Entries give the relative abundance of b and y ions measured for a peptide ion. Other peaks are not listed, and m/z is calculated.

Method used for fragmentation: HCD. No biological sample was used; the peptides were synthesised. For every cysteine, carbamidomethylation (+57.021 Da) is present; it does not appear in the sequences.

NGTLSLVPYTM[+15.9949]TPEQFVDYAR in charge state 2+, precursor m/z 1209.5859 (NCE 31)
Mz: 172.07 | intensity: 0.067 | annotation: b(2)
Mz: 175.12 | intensity: 0.067 | annotation: y(1)
Mz: 273.12 | intensity: 0.200 | annotation: b(3)
Mz: 386.20 | intensity: 0.044 | annotation: b(4)
Mz: 409.22 | intensity: 0.411 | annotation: y(3)
Mz: 473.24 | intensity: 0.100 | annotation: b(5)
Mz: 524.25 | intensity: 0.100 | annotation: y(4)
Mz: 586.32 | intensity: 0.089 | annotation: b(6)
Mz: 623.31 | intensity: 0.078 | annotation: y(5)
Mz: 685.39 | intensity: 0.067 | annotation: b(7)
Mz: 770.38 | intensity: 0.100 | annotation: y(6)
Mz: 867.40 | intensity: 0.167 | annotation: y(14) 2+
Mz: 898.44 | intensity: 0.078 | annotation: y(7)
Mz: 916.93 | intensity: 0.044 | annotation: y(15) 2+
Mz: 1124.54 | intensity: 0.344 | annotation: y(9)
Mz: 1225.58 | intensity: 0.133 | annotation: y(10)
Mz: 1372.62 | intensity: 0.044 | annotation: y(11)
Mz: 1473.67 | intensity: 0.100 | annotation: y(12)
Mz: 1636.73 | intensity: 0.067 | annotation: y(13)
Mz: 1733.78 | intensity: 1.000 | annotation: y(14)
Mz: 1832.85 | intensity: 0.089 | annotation: y(15)

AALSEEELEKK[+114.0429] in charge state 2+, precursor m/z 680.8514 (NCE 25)
Mz: 143.08 | intensity: 0.160 | annotation: b(2)
Mz: 256.17 | intensity: 0.320 | annotation: b(3)
Mz: 261.16 | intensity: 0.280 | annotation: y(1)
Mz: 343.20 | intensity: 0.160 | annotation: b(4)
Mz: 389.25 | intensity: 0.270 | annotation: y(2)
Mz: 518.29 | intensity: 0.340 | annotation: y(3)
Mz: 553.27 | intensity: 0.220 | annotation: y(8) 2+
Mz: 601.28 | intensity: 0.070 | annotation: b(6)
Mz: 609.81 | intensity: 0.560 | annotation: y(9) 2+
Mz: 631.38 | intensity: 0.240 | annotation: y(4)
Mz: 645.33 | intensity: 0.120 | annotation: y(10) 2+
Mz: 730.33 | intensity: 0.140 | annotation: b(7)
Mz: 760.42 | intensity: 0.400 | annotation: y(5)
Mz: 843.41 | intensity: 0.130 | annotation: b(8)
Mz: 889.46 | intensity: 0.630 | annotation: y(6)
Mz: 972.45 | intensity: 0.130 | annotation: b(9)
Mz: 1018.51 | intensity: 0.530 | annotation: y(7)
Mz: 1105.54 | intensity: 1.000 | annotation: y(8)
Mz: 1218.62 | intensity: 0.140 | annotation: y(9)

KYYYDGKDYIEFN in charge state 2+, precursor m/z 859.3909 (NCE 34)
Mz: 133.06 | intensity: 1.000 | annotation: y(1)
Mz: 280.13 | intensity: 0.791 | annotation: y(2)
Mz: 292.17 | intensity: 0.667 | annotation: b(2)
Mz: 409.17 | intensity: 0.083 | annotation: y(3)
Mz: 455.23 | intensity: 0.750 | annotation: b(3)
Mz: 517.23 | intensity: 0.500 | annotation: b(8) 2+
Mz: 598.77 | intensity: 0.333 | annotation: b(9) 2+
Mz: 618.29 | intensity: 0.333 | annotation: b(4)
Mz: 655.31 | intensity: 0.083 | annotation: b(10) 2+
Mz: 719.83 | intensity: 0.125 | annotation: b(11) 2+
Mz: 733.32 | intensity: 0.709 | annotation: b(5)
Mz: 790.34 | intensity: 0.250 | annotation: b(6)
Mz: 918.44 | intensity: 0.292 | annotation: b(7)
Mz: 985.46 | intensity: 0.125 | annotation: y(8)
Mz: 1033.46 | intensity: 0.375 | annotation: b(8)
Mz: 1196.53 | intensity: 0.375 | annotation: b(9)
Mz: 1309.61 | intensity: 0.250 | annotation: b(10)
Mz: 1438.65 | intensity: 0.083 | annotation: b(11)

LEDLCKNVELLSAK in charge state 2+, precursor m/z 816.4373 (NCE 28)
Mz: 147.11 | intensity: 0.220 | annotation: y(1)
Mz: 218.15 | intensity: 0.230 | annotation: y(2)
Mz: 243.13 | intensity: 0.160 | annotation: b(2)
Mz: 305.18 | intensity: 0.570 | annotation: y(3)
Mz: 358.16 | intensity: 0.550 | annotation: b(3)
Mz: 418.27 | intensity: 0.220 | annotation: y(4)
Mz: 471.24 | intensity: 0.130 | annotation: b(4)
Mz: 486.74 | intensity: 0.020 | annotation: b(8) 2+
Mz: 501.30 | intensity: 0.030 | annotation: y(9) 2+
Mz: 531.35 | intensity: 0.210 | annotation: y(5)
Mz: 551.27 | intensity: 0.080 | annotation: b(9) 2+
Mz: 581.32 | intensity: 0.150 | annotation: y(10) 2+
Mz: 607.81 | intensity: 0.120 | annotation: b(10) 2+
Mz: 631.28 | intensity: 0.130 | annotation: b(5)
Mz: 637.86 | intensity: 0.390 | annotation: y(11) 2+
Mz: 660.39 | intensity: 0.170 | annotation: y(6)
Mz: 664.35 | intensity: 0.030 | annotation: b(11) 2+
Mz: 695.37 | intensity: 1.000 | annotation: y(12) 2+
Mz: 707.87 | intensity: 0.040 | annotation: b(12) 2+
Mz: 759.90 | intensity: 0.310 | annotation: y(13) 2+
Mz: 873.50 | intensity: 0.430 | annotation: y(8)
Mz: 972.48 | intensity: 0.130 | annotation: b(8)
Mz: 1001.60 | intensity: 0.360 | annotation: y(9)
Mz: 1101.52 | intensity: 0.180 | annotation: b(9)
Mz: 1161.63 | intensity: 0.390 | annotation: y(10)
Mz: 1214.61 | intensity: 0.140 | annotation: b(10)
Mz: 1274.71 | intensity: 0.060 | annotation: y(11)
Mz: 1327.69 | intensity: 0.170 | annotation: b(11)
Mz: 1389.74 | intensity: 0.130 | annotation: y(12)
Mz: 1414.72 | intensity: 0.070 | annotation: b(12)
Mz: 1485.76 | intensity: 0.050 | annotation: b(13)

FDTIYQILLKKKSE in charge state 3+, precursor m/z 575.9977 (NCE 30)
Mz: 148.06 | intensity: 0.010 | annotation: y(1)
Mz: 263.10 | intensity: 0.460 | annotation: b(2)
Mz: 363.19 | intensity: 0.090 | annotation: y(3)
Mz: 364.15 | intensity: 0.150 | annotation: b(3)
Mz: 366.73 | intensity: 0.010 | annotation: y(6) 2+
Mz: 423.28 | intensity: 0.020 | annotation: y(7) 2+
Mz: 479.82 | intensity: 0.040 | annotation: y(8) 2+
Mz: 491.28 | intensity: 0.110 | annotation: y(4)
Mz: 543.85 | intensity: 0.100 | annotation: y(9) 2+
Mz: 619.38 | intensity: 0.110 | annotation: y(5)
Mz: 625.38 | intensity: 0.890 | annotation: y(10) 2+
Mz: 681.92 | intensity: 0.330 | annotation: y(11) 2+
Mz: 732.46 | intensity: 1.000 | annotation: y(6)
Mz: 789.96 | intensity: 0.540 | annotation: y(13) 2+
Mz: 845.55 | intensity: 0.120 | annotation: y(7)
Mz: 958.63 | intensity: 0.090 | annotation: y(8)
Mz: 1086.69 | intensity: 0.030 | annotation: y(9)
Mz: 1249.75 | intensity: 0.030 | annotation: y(10)

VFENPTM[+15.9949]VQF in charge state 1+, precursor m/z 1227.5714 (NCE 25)
Mz: 294.14 | intensity: 0.030 | annotation: y(2)
Mz: 376.19 | intensity: 0.020 | annotation: b(3)
Mz: 393.21 | intensity: 0.010 | annotation: y(3)
Mz: 490.23 | intensity: 0.080 | annotation: b(4)
Mz: 540.25 | intensity: 0.080 | annotation: y(4)
Mz: 587.28 | intensity: 0.050 | annotation: b(5)
Mz: 641.30 | intensity: 0.020 | annotation: y(5)
Mz: 688.33 | intensity: 0.160 | annotation: b(6)
Mz: 738.35 | intensity: 1.000 | annotation: y(6)
Mz: 835.37 | intensity: 0.510 | annotation: b(7)
Mz: 852.39 | intensity: 0.270 | annotation: y(7)
Mz: 934.43 | intensity: 0.790 | annotation: b(8)
Mz: 981.43 | intensity: 0.060 | annotation: y(8)
Mz: 1062.49 | intensity: 0.310 | annotation: b(9)
Mz: 1128.50 | intensity: 0.020 | annotation: y(9)

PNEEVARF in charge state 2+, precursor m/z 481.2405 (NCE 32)
Mz: 166.09 | intensity: 0.020 | annotation: y(1)
Mz: 212.10 | intensity: 0.320 | annotation: b(2)
Mz: 322.19 | intensity: 0.060 | annotation: y(2)
Mz: 341.15 | intensity: 0.090 | annotation: b(3)
Mz: 393.22 | intensity: 0.230 | annotation: y(3)
Mz: 398.70 | intensity: 0.020 | annotation: b(7) 2+
Mz: 470.19 | intensity: 0.040 | annotation: b(4)
Mz: 492.29 | intensity: 0.320 | annotation: y(4)
Mz: 621.34 | intensity: 0.370 | annotation: y(5)
Mz: 750.38 | intensity: 0.580 | annotation: y(6)
Mz: 864.42 | intensity: 1.000 | annotation: y(7)